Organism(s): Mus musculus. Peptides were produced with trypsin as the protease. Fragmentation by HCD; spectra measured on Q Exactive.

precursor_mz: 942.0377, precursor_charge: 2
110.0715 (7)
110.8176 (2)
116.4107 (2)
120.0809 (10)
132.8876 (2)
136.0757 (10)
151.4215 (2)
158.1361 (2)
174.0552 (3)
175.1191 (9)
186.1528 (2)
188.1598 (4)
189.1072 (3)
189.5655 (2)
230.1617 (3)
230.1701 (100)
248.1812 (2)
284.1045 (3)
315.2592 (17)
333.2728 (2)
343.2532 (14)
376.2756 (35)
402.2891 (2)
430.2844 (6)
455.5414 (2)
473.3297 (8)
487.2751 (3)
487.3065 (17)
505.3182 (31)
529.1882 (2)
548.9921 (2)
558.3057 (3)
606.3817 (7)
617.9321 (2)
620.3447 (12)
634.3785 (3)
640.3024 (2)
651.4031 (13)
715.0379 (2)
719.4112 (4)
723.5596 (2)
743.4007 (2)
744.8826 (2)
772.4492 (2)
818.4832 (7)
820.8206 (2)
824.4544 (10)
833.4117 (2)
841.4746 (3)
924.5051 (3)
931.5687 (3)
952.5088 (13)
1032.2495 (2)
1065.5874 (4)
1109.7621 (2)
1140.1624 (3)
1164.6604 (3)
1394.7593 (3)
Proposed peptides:
1. (tmt)-LSGFW(kyn)QLVVDEK(tmt) | 90%
Modifications: a TMT 6/10/11-plex tag on the N-terminus, oxidation to kynurenine on W5 and a TMT 6/10/11-plex tag on K12 | Molecular formula: C82[13C]8H141N17[15N]2O24 | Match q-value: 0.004 | Protein match: Stalled ribosome sensor GCN1 (Gcn1, E9PVA8) | Precursor neutral mass: 1882.061 Da | Order not fixed by the main ion series: none
Explained peaks:
230.1701,tag ion
376.2756,y1
505.3182,y2
487.3065,b3
315.2592,a1
343.2532,b1
952.5088,b6
620.3447,y3
120.0809,imm F
824.4544,b5
818.4832,y5
606.3817,a4
430.2844,b2
719.4112,y4
1065.5874,b7
634.3785,b4
1164.6604,b8
931.5687,y6
402.2891,a2